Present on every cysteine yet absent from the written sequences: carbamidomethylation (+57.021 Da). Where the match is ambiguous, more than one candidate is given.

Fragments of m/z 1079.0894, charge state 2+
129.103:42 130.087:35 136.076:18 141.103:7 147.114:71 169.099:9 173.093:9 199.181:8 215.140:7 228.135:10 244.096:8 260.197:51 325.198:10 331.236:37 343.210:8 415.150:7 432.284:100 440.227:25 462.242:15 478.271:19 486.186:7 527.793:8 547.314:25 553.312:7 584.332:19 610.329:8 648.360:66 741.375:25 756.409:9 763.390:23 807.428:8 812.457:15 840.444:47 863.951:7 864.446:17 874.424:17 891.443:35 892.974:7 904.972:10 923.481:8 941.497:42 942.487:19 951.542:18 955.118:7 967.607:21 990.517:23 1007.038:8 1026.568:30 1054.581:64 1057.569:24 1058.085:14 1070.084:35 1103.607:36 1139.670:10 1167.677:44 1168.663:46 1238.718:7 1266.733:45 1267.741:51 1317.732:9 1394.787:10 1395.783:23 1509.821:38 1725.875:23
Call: PARDLGMVTILVQDTDTALK
Match probability: 0.99
Other candidates: none in contention
PTMs: none | Molecular formula: C93H161N25O31S | Calculated mass: 2156.1511 Da | Precursor error: +6.1 ppm | Explained intensity: 76% | Bonds covered: 18 of 19 | Organism: Homo sapiens
Peaks accounted for: {"y1-H2O": 129.103, "y1-NH3": 130.087, "a2": 141.103, "y1": 147.114, "b2": 169.099, "int. TA": 173.093, "int. TI": 215.140, "int. VQ": 228.135, "int. QD": 244.096, "y2": 260.197, "b3": 325.198, "y3": 331.236, "y4": 432.284, "b4": 440.227, "b10 2+": 527.793, "y5": 547.314, "b5": 553.312, "b11 2+": 584.332, "b6": 610.329, "y6": 648.360, "b7": 741.375, "y7": 763.390, "b8": 840.444, "y8-NH3": 874.424, "y8": 891.443, "b17-H2O 2+": 904.972, "b9-H2O": 923.481, "b9": 941.497, "y9": 990.517, "b10": 1054.581, "prec-H2O 2+": 1070.084, "y10": 1103.607, "a11": 1139.670, "b11": 1167.677, "b12": 1266.733, "b12 isotope": 1267.741, "y12": 1317.732, "b13": 1394.787, "b14": 1509.821, "b16": 1725.875}

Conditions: This one is from Homo sapiens. Sample conditions: method: Q Exactive, LC-MS/MS. Protease: trypsin. The method of fragmentation was HCD.